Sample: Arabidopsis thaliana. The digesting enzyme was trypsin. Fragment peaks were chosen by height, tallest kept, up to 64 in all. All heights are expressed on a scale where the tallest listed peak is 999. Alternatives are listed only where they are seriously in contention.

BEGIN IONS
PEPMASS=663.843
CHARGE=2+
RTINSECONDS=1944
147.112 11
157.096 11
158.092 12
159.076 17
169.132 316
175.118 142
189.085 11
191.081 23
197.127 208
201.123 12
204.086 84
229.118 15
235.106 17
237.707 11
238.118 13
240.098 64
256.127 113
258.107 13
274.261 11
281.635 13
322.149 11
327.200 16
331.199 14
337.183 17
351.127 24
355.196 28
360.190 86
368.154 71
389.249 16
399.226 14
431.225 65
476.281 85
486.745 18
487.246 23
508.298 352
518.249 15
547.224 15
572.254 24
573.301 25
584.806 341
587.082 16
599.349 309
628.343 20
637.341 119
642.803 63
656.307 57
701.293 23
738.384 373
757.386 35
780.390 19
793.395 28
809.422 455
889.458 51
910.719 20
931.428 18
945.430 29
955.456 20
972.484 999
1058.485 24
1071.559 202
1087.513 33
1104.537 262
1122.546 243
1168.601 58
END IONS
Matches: {"SAPVYATEPVHR": 0.99}
PTMs: none
Cleavages seen: 8 of 11
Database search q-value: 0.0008
Termini: one end was not made by the enzyme
Order not fixed by the main ion series: S1-A2, P9-H11
Annotated peaks: 158.092 = y1-NH3; 159.076 = b2; 169.132 = internal-PV-CO; 175.118 = y1; 197.127 = internal-PV; 235.106 = internal-YA; 238.118 = b3-H2O; 256.127 = b3; 327.200 = a4; 337.183 = b4-H2O; 355.196 = b4; 360.190 = internal-PVY; 431.225 = internal-APVY; 486.745 = y8++; 508.298 = y4; 584.806 = y10++; 637.341 = y5; 738.384 = y6; 809.422 = y7; 955.456 = y8-NH3; 972.484 = y8; 1071.559 = y9; 1168.601 = y10